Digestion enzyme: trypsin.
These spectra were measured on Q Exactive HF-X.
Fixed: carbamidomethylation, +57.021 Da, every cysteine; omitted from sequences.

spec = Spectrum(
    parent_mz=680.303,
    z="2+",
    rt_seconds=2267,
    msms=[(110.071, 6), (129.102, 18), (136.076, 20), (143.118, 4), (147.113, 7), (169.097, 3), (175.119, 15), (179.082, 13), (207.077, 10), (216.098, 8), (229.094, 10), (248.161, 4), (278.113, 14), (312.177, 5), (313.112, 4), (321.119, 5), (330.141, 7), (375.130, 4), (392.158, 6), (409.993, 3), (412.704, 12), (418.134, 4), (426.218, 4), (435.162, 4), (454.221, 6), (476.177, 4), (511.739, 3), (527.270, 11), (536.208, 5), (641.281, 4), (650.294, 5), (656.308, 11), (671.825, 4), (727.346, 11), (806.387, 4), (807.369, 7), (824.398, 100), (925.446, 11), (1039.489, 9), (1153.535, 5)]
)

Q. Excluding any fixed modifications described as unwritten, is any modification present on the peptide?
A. Yes, it bears carbamylation on the N-terminus.

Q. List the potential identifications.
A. [Carbamyl]-YNNTPAETNHR (highly likely)

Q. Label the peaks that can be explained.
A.
m/z 110.071: imm. H
m/z 136.076: imm. Y
m/z 169.097: int(PA)
m/z 175.119: y1
m/z 179.082: a1
m/z 207.077: b1
m/z 216.098: int(NT)
m/z 229.094: int(NN)
m/z 312.177: y2
m/z 321.119: b2
m/z 330.141: int(NNT)
m/z 412.704: y7(2+)
m/z 418.134: b3-17
m/z 426.218: y3
m/z 435.162: b3
m/z 454.221: y8-18(2+)
m/z 511.739: y9-17(2+)
m/z 527.270: y4
m/z 536.208: b4
m/z 656.308: y5
m/z 727.346: y6
m/z 806.387: y7-18
m/z 807.369: y7-17
m/z 824.398: y7
m/z 925.446: y8
m/z 1039.489: y9
m/z 1153.535: y10

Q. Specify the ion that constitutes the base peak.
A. The signal at m/z 824.398 corresponds to y7, namely the last 7 residues (PAETNHR), charge 1+.

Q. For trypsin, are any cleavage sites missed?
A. Missed cleavages: none.